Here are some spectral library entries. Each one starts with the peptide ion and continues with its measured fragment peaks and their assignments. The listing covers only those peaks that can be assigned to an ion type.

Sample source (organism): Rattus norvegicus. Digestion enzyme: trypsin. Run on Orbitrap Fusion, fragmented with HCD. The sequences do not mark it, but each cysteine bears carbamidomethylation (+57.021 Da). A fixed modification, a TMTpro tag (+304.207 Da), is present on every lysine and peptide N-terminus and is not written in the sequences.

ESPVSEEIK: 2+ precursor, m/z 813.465
169.13	6	int. PV-CO
197.13	7	int. PV
305.21	42	whole tag
406.26	20	a1
413.20	7	int. PVSE
434.26	100	b1
451.32	98	y1
493.29	13	a2
521.29	76	b2
542.25	13	int. PVSEE
564.40	44	y2
618.34	4	b3
655.33	4	int. PVSEEI
675.43	5	y3-H2O
689.42	22	a4
693.45	34	y3
717.41	38	b4
786.43	7	b5-H2O
804.44	16	b5
822.49	17	y4
905.49	4	a6
909.52	38	y5
915.47	9	b6-H2O
933.48	24	b6
1034.54	8	a7
1062.53	62	b7
1105.64	38	y7
1147.62	8	a8
1175.61	28	b8
1192.67	20	y8
Confidence: very strong, 99%

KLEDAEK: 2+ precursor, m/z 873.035
305.21	55	whole tag
451.32	64	y1
547.84	15	b4++
580.36	24	y2
651.40	79	y3
709.52	17	a1
737.52	86	b1
766.43	26	y4
822.60	6	a2
850.60	26	b2
864.03	11	prec-H2O++
895.47	18	y5
951.65	5	a3
979.64	26	b3
1008.55	33	y6
1094.67	100	b4
1165.71	17	b5
1266.75	7	a6
1294.75	38	b6
Confidence: very strong, 99%

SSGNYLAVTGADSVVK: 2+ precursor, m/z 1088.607
136.08	3	Y immonium
305.21	32	whole tag
345.14	4	int. TGAD
364.25	6	a1
392.25	25	b1
451.32	100	y1
479.28	10	b2
536.30	7	b3
550.39	50	y2
622.35	7	a4
649.46	9	y3
650.34	38	b4
736.49	33	y4
785.41	30	a5
813.41	50	b5
851.52	10	y5
898.49	11	a6
922.55	7	y6
926.49	61	b6
969.53	4	a7
979.57	18	y7
980.50	4	b7-NH3
997.53	61	b7
1068.60	4	a8
1079.61	3	prec-H2O++
1080.62	29	y8
1096.60	33	b8
1179.69	12	y9
1197.64	9	b9
1250.73	14	y10
1254.66	5	b10
1363.81	4	y11
1440.73	8	b12
1527.76	7	b13
Confidence: very strong, 99%